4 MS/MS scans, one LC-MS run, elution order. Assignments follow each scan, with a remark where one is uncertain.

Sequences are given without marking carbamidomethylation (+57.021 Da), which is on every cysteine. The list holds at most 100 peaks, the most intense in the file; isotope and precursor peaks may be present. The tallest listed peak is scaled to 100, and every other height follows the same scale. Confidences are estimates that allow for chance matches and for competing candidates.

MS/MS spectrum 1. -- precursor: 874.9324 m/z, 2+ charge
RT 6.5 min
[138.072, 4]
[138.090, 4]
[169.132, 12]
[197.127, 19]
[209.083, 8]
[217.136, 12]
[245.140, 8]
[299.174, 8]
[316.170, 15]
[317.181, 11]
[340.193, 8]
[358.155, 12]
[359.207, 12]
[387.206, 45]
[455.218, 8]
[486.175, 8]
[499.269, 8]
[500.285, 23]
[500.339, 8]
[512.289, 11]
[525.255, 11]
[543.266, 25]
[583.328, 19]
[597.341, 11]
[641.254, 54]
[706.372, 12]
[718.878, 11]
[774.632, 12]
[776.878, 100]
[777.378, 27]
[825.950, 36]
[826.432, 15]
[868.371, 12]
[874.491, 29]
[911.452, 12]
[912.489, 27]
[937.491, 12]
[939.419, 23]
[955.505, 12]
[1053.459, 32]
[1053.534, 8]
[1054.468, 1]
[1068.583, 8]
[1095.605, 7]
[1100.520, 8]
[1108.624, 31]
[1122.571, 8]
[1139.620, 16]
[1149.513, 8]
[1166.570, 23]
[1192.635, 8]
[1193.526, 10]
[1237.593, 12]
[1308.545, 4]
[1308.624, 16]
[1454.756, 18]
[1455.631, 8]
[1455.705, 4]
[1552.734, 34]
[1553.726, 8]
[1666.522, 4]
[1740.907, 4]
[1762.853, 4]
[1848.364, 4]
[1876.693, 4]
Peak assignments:
- a2, 169.132
- b2, 197.127
- int AIN, 299.174
- int PFA, 316.170
- y3-H3PO4, 317.181
- int LPE, 340.193
- int PFAA, 387.206
- int PFAAI, 500.285
- b5, 512.289
- y5-H3PO4, 543.266
- b6, 583.328
- y5, 641.254
- y14^2+, 776.878
- y14^2+ iso1, 777.378
- precursor-H3PO4^2+, 825.950
- y15^2+, 826.432
- y7, 868.371
- y8, 939.419
- y9-H3PO4, 955.505
- y9, 1053.459
- y9 iso1, 1054.468
- y10-H3PO4, 1068.583
- b11, 1108.624
- y11-H3PO4, 1139.620
- y10-NH3, 1149.513
- y10, 1166.570
- y11, 1237.593
- y12, 1308.624
- y14-H3PO4, 1454.756
- y13, 1455.705
- y14, 1552.734
- y14 iso1, 1553.726
Call: PVPFAAINANLPETS[+79.9663]K, high, 85% or PVPFAAINANLPET[+79.9663]SK, very low, 15%
The site of the modification is ambiguous.
Measured neutral mass: 1747.850 Da | Stretches of unproven order: N10-L11, P12-K16

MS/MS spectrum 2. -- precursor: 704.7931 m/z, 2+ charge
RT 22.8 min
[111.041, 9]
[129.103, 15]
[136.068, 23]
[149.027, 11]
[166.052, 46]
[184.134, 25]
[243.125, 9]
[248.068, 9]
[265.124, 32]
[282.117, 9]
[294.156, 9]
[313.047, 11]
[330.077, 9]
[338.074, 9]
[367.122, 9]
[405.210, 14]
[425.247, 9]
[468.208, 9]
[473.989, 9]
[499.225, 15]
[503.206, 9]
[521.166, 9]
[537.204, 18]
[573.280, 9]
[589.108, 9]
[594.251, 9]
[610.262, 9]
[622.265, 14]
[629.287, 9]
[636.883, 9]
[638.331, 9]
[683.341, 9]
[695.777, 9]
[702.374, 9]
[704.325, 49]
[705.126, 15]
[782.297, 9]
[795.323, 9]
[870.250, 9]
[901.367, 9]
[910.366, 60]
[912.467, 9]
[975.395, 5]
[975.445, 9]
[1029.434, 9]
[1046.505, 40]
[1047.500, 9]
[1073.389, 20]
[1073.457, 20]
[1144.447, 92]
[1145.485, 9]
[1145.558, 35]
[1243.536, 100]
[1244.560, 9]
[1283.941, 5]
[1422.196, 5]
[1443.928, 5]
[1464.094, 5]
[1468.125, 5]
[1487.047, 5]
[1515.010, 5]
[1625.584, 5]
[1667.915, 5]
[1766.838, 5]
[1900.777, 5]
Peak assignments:
- y1, 166.052
- y2, 265.124
- b5-H3PO4, 425.247
- y4, 499.225
- b10^2+, 537.204
- b12-H3PO4^2+, 573.280
- b6, 610.262
- b12^2+, 622.265
- precursor-H2O^2+, 695.777
- b8, 782.297
- b9, 910.366
- b10-H3PO4, 975.445
- b11-H3PO4, 1046.505
- b11-H3PO4 iso1, 1047.500
- b10, 1073.457
- b11, 1144.447
- b12-H3PO4, 1145.558
- b12, 1243.536
Call: KGS[+79.9663]GLSGDQYAVM[+15.9949], low, 55% or KGSGLS[+79.9663]GDQYAVM[+15.9949], low, 45%
The site of the modification is ambiguous.
Measured neutral mass: 1407.572 Da

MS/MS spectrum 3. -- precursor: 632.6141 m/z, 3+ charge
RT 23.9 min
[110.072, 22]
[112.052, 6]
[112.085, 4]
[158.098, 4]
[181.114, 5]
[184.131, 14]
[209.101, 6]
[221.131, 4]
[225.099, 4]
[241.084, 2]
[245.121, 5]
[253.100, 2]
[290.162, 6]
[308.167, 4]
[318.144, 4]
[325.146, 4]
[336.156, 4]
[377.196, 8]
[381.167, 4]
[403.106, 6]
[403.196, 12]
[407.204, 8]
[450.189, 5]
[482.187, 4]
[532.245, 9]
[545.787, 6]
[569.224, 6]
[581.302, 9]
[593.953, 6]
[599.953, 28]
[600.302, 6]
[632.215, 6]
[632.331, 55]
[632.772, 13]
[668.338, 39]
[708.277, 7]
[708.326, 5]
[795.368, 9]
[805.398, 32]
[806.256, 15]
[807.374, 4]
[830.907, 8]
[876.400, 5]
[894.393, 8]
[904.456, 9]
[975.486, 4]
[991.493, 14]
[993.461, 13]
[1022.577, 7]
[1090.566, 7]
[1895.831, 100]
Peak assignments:
- H immonium, 110.072
- R-NH3 immonium, 112.085
- y1-NH3, 158.098
- a2, 181.114
- b2, 209.101
- int HS, 225.099
- y2-NH3, 245.121
- b3-H2O, 290.162
- b3, 308.167
- int STF-H2O, 318.144
- int STF, 336.156
- b4-H3PO4, 377.196
- y7^2+, 403.196
- y10^2+, 545.787
- y5, 581.302
- precursor-H3PO4^3+, 599.953
- y6, 668.338
- b7-H3PO4, 708.277
- y15-H3PO4^2+, 795.368
- y7, 805.398
- b7, 806.256
- b8-H3PO4, 807.374
- y16-H3PO4^2+, 830.907
- b9-H3PO4, 894.393
- y8, 904.456
- y9, 991.493
- b10-H3PO4, 993.461
- y10, 1090.566
- precursor, 1895.831
Call: HAVS[+79.9663]ESDVSVHSTFASR, moderate, 80% or HAVSES[+79.9663]DVSVHSTFASR, very low, 20%
The site of the modification is ambiguous.
Measured neutral mass: 1894.820 Da

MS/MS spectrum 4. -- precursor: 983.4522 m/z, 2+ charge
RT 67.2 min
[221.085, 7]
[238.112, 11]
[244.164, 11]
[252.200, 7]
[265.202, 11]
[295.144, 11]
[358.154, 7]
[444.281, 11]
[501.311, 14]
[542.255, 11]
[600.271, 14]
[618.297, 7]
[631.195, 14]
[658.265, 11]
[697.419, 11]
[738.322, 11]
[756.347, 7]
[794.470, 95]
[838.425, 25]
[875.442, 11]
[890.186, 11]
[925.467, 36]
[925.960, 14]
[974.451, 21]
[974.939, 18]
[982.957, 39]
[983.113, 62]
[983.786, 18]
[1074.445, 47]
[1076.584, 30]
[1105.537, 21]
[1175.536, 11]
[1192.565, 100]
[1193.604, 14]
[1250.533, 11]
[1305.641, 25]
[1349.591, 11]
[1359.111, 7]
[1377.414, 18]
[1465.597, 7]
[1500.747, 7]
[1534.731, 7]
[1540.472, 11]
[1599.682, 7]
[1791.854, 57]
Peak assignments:
- y2, 244.164
- y4, 444.281
- y5, 501.311
- int PQCTL, 600.271
- y7, 697.419
- b7-H2O, 756.347
- y8, 794.470
- precursor-H2O^2+, 974.451
- precursor-NH3^2+, 974.939
- b11-H3PO4, 1074.445
- y11, 1105.537
- y12-NH3, 1175.536
- y12, 1192.565
- y13, 1305.641
- b14, 1465.597
- y17, 1791.854
Call: SSPQCTLSGSS[+79.9663]PPVGSLPK, moderate, 70% or SSPQCTLSGS[+79.9663]SPPVGSLPK, very low, 25%
The site of the modification is ambiguous.
Measured neutral mass: 1964.890 Da

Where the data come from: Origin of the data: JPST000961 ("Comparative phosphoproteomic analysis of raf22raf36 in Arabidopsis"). Organism: Arabidopsis thaliana. The study examines how the Raf-like kinases Raf36 and Raf22, which act downstream of SnRK2 kinases, shape abscisic acid (ABA) signalling in Arabidopsis. Phosphoproteomes of wild-type and raf22raf36-1 double mutant plants were compared to find proteins phosphorylated downstream of these kinases. Digested with trypsin. Acquisition was done on TripleTOF 5600.